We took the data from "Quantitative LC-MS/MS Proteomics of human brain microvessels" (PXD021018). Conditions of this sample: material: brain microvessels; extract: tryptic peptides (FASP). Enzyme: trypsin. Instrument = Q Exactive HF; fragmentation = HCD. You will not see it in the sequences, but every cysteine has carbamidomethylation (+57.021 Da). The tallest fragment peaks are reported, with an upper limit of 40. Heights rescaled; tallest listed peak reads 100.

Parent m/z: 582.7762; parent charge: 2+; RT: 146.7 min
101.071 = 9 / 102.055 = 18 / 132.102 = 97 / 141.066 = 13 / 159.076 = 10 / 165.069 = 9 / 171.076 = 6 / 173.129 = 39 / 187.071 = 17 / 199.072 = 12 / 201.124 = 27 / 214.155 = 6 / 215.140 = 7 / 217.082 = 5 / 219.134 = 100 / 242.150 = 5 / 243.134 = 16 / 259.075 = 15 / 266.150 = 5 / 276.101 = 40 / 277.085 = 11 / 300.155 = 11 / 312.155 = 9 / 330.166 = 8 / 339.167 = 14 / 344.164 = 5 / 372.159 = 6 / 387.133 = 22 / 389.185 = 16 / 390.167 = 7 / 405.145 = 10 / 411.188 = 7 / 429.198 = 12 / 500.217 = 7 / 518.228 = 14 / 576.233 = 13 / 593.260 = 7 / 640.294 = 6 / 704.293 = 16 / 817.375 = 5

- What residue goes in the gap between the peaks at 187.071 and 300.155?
  It works out to 113.084, which fits leucine or isoleucine (L/I) (residue mass 113.084).

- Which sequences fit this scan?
  ADLEM[+15.9949]QIESL [secure]

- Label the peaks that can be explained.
  * 101.071 = imm(Q)
* 102.055 = imm(E)
* 132.102 = y1
* 159.076 = a2
* 187.071 = b2
* 199.072 = ES-H2O internal
* 201.124 = y2-H2O
* 214.155 = QI-CO internal
* 215.140 = LE-CO internal
* 217.082 = ES internal
* 219.134 = y2
* 242.150 = QI internal
* 243.134 = LE internal
* 259.075 = EM[+15.9949]-H2O internal
* 276.101 = M[+15.9949]Q internal
* 277.085 = EM[+15.9949] internal
* 300.155 = b3
* 330.166 = y3-H2O
* 372.159 = LEM[+15.9949]-H2O internal
* 387.133 = EM[+15.9949]Q-H2O internal
* 389.185 = M[+15.9949]QI internal
* 390.167 = LEM[+15.9949] internal
* 405.145 = EM[+15.9949]Q internal
* 411.188 = b4-H2O
* 429.198 = b4
* 518.228 = LEM[+15.9949]Q internal
* 576.233 = b5
* 640.294 = b6-CH4SO
* 704.293 = b6
* 817.375 = b7

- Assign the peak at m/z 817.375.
  m/z 817.375 represents b7, namely the first 7 residues (ADLEMQI), charge 1+.

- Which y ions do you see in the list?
  y1 and y2.

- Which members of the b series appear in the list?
  b2, b3, b4, b5, b6 and b7.